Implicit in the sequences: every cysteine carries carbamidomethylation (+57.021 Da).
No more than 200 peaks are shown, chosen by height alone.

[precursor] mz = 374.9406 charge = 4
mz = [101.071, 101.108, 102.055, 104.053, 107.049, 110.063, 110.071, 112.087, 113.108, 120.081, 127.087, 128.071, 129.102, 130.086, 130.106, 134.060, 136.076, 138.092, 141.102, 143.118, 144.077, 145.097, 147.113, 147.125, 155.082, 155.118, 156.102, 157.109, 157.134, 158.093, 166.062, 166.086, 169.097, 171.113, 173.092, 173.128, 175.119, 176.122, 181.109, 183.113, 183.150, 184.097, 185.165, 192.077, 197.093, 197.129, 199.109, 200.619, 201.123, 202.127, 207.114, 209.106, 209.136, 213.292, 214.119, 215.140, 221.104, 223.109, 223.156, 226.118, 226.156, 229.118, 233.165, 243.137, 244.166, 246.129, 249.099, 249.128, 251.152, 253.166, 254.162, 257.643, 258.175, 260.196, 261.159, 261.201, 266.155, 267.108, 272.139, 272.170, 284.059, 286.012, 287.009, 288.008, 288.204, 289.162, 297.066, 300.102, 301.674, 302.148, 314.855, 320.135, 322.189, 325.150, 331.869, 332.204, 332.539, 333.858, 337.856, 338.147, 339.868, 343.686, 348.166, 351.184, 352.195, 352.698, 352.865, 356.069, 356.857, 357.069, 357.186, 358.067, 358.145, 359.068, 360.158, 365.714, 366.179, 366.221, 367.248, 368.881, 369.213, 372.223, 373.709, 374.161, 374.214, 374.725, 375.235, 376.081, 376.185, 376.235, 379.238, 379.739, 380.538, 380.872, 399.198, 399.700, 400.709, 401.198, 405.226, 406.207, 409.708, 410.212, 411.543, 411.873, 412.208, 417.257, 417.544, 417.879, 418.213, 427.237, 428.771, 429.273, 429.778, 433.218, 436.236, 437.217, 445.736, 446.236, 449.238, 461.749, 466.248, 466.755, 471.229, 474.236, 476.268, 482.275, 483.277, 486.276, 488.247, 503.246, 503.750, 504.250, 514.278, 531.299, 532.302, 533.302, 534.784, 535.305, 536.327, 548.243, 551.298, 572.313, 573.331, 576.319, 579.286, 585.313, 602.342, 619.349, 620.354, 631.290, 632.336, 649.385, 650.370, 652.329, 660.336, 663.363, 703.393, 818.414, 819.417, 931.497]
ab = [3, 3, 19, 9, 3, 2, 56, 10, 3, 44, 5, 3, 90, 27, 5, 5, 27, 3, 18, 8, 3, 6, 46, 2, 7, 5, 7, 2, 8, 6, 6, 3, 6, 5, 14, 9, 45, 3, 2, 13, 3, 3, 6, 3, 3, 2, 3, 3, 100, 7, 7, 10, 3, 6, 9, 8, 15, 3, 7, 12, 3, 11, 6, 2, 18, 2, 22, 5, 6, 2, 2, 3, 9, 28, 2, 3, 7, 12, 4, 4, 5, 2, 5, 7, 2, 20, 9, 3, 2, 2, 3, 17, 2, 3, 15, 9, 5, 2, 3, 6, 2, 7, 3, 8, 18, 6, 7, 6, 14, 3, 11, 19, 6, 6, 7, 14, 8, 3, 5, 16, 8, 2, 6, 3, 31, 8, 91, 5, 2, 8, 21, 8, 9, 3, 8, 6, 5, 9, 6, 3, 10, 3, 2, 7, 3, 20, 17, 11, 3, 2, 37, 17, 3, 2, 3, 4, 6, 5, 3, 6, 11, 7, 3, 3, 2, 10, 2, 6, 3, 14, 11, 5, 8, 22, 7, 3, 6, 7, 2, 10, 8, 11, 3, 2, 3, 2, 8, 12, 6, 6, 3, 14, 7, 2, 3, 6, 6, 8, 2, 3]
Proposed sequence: DLEAHIDTANKNR [very strong]
PTMs: none
Theoretical neutral mass: 1495.7379 Da
Backbone bonds with an ion: 11 of 12
Protein: Myosin-9 (Myh9, Q8VDD5)
Taxon: Mus musculus
Neutral mass: 1495.733 Da
What each peak is: 175.119 (y1), 289.162 (y2), 417.257 (y3), 209.136 (y3 2+), 531.299 (y4), 266.155 (y4 2+), 602.342 (y5), 301.674 (y5 2+), 703.393 (y6), 352.195 (y6 2+), 818.414 (y7), 409.708 (y7 2+), 931.497 (y8), 466.248 (y8 2+), 534.784 (y9 2+), 356.857 (y9 3+), 380.538 (y10 3+), 229.118 (b2), 157.109 (y1-H2O), 158.093 (y1-NH3), 272.139 (y2-NH3), 200.619 (y3-NH3 2+), 514.278 (y4-NH3), 257.643 (y4-NH3 2+), 585.313 (y5-NH3), 343.686 (y6-NH3 2+), 400.709 (y7-H2O 2+), 401.198 (y7-NH3 2+), 548.243 (b5-H2O), 201.123 (a2), 320.135 (int(EAH-H2O)), 322.189 (int(AHI)), 338.147 (int(EAH)), 357.186 (int(NKN)), 366.179 (int(HID)), 437.217 (int(AHID)), 101.108 (Imm-K), 102.055 (Imm-E), 110.071 (Imm-H), 112.087 (Imm-R-NH3), 176.122 (y1 isotope), 202.127 (a2 isotope), 352.698 (y6 2+ isotope), 380.872 (y10 3+ isotope), 410.212 (y7 2+ isotope), 532.302 (y4 isotope), 533.302 (y4 2nd isotope), 819.417 (y7 isotope)

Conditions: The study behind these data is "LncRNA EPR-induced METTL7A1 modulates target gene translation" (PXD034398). Sample organism: Mus musculus. Digestion was done with trypsin. Run on Q Exactive.